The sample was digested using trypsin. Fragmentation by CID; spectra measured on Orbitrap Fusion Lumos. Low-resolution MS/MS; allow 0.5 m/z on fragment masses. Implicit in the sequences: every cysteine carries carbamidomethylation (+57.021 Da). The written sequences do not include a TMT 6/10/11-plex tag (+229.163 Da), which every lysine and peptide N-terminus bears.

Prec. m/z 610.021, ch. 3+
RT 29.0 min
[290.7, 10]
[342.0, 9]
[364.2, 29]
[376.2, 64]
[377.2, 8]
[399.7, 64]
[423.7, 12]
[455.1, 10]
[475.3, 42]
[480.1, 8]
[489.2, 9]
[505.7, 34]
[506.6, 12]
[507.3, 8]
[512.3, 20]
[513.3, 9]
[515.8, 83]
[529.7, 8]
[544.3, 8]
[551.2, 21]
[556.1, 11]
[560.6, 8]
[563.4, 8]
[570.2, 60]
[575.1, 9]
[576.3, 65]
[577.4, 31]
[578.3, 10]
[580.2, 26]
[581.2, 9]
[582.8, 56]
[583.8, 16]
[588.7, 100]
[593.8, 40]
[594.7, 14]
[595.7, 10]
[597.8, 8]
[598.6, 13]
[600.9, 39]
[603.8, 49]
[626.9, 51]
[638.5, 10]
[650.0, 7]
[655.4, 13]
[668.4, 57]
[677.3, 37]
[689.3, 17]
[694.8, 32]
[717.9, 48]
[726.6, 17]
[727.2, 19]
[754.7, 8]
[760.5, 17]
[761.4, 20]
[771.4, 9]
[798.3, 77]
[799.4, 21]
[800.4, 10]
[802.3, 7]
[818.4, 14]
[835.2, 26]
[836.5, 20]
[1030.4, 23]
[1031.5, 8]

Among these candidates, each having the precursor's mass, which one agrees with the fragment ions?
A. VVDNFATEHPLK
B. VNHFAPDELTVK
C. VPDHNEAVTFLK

The answer is VNHFAPDELTVK, option B. Match counts for b and y ions: 4 for A, 19 for B and 5 for C.

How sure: confident
Peak annotations: 515.8 -> y7(2+), 798.3 -> b5, 576.3 -> y3, 376.2 -> y1, 399.7 -> b5(2+), 570.2 -> b8(2+), 668.4 -> b10-H2O(2+), 626.9 -> b9(2+), 475.3 -> y2, 677.3 -> b10(2+), 505.7 -> b7(2+), 577.4 -> y3 iso1, 364.2 -> b4(2+), 580.2 -> b3, 1030.4 -> y7, 799.4 -> b5 iso1, 551.2 -> y8(2+), 727.2 -> b4 or b11(2+), 689.3 -> y4, 818.4 -> y5, 290.7 -> b3(2+), 581.2 -> b3 iso1, 1031.5 -> y7 iso1, 377.2 -> y1 iso1